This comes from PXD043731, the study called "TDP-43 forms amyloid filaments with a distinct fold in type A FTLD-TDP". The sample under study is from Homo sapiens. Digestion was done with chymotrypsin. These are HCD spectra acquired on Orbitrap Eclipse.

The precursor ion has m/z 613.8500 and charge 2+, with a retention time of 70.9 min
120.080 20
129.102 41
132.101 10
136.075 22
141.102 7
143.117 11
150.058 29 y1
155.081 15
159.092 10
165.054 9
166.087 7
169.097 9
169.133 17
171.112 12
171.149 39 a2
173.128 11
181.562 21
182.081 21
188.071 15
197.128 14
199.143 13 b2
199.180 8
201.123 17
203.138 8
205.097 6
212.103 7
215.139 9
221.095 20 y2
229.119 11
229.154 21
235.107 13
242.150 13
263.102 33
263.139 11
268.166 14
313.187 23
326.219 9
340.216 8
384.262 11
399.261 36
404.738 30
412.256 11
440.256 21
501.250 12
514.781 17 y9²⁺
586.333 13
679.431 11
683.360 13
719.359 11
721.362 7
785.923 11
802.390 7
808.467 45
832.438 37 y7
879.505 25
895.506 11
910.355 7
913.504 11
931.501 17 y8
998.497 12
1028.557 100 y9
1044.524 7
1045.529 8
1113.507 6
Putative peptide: VVPVIRNVEAM (almost certain)
Calculated monoisotopic mass: 1225.6853 Da
Explained intensity: 25%
Bonds covered: 5 of 10
Protein: Dihydrolipoyllysine-residue succinyltransferase component of 2-oxoglutarate dehydrogenase complex, mitochondrial (DLST, P36957)
Residues: 328-338
Protein's organism: Homo sapiens
Precursor neutral mass: 1225.685 Da